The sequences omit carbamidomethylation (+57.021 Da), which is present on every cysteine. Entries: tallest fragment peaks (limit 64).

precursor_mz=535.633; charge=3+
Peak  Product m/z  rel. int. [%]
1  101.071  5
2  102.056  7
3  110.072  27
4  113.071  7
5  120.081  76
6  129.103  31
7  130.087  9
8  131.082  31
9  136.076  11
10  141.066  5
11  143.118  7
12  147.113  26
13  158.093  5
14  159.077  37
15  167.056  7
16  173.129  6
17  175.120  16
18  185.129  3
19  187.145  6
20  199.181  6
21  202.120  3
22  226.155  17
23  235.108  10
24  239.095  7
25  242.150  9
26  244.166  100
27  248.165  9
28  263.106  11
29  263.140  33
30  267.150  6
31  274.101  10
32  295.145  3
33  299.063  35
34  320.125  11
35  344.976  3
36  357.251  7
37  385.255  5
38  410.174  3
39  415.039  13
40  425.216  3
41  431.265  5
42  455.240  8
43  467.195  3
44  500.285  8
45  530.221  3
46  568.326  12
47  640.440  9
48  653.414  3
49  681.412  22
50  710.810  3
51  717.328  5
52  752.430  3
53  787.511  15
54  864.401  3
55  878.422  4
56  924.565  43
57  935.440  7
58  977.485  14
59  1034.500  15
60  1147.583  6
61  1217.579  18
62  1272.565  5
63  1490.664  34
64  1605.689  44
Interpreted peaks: 147.113 -> y1 | 244.166 -> y2 | 357.251 -> y3 | 640.440 -> y6 | 787.511 -> y7 | 924.565 -> y8 | 752.430 -> y13^2+ | 159.077 -> b2 | 274.101 -> b3 | 129.103 -> y1-H2O | 130.087 -> y1-NH3 | 226.155 -> y2-H2O | 141.066 -> b2-H2O | 131.082 -> a2 | 267.150 -> int(FF-CO) | 295.145 -> int(FF) | 320.125 -> int(GDF) | 410.174 -> int(DFF) | 431.265 -> int(FAVL) | 455.240 -> int(HFAV) | 467.195 -> int(GDFF) | 110.072 -> H immonium | 120.081 -> F immonium
Top hit: TGDFFIHFAVLLPK
Conf.: almost certain
Formula: C80H117N17O18 | Intensity explained: 53% | Protein: Chaperone protein DNAJ, putative (Tb09.211.0330, Q38EC6) | Species: Trypanosoma brucei | Measured neutral mass: 1603.877 Da | Order not fixed by the main ion series: F4-I6, A9-L11

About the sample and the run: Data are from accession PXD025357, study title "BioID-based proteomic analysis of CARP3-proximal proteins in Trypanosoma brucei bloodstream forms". The biological material was derived from Trypanosoma brucei. The sample: material: cells; time: bloodstream form. Digestion: trypsin. These spectra were measured on Q Exactive. Note that fragments of known charge are reported as if singly charged.